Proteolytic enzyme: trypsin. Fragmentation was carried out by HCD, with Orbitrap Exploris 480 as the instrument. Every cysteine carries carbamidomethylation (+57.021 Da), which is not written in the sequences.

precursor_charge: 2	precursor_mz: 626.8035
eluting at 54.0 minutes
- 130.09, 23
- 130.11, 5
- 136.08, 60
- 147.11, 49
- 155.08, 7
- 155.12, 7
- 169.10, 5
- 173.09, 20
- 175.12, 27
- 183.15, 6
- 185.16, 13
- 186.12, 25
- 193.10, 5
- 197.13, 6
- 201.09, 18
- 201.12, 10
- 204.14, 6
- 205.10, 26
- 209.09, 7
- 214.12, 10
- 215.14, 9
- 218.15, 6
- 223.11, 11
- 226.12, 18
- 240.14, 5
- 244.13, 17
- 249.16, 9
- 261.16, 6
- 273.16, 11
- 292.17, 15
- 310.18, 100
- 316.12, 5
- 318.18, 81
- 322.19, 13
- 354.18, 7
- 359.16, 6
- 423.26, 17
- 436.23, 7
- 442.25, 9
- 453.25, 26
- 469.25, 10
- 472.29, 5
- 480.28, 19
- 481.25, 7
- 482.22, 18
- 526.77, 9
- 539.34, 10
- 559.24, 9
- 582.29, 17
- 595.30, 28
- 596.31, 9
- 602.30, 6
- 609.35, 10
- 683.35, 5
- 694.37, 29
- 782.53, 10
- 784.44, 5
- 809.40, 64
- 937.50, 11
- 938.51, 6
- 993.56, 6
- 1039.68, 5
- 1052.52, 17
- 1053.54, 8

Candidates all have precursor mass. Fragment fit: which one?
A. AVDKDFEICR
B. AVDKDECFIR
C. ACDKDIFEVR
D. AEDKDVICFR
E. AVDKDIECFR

Answer D: AEDKDVICFR. Matched b and y ion counts: 1 for A, 2 for B, 1 for C, 13 for D and 3 for E.

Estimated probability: 0.99
Marked peaks: a2 173.09 | y1 175.12 | b2 201.09 | b3 316.12 | y2 322.19 | y7(2+) 469.25 | y3 482.22 | y8(2+) 526.77 | b5 559.24 | y4 595.30 | y5 694.37 | y6 809.40 | y7 937.50 | y8 1052.52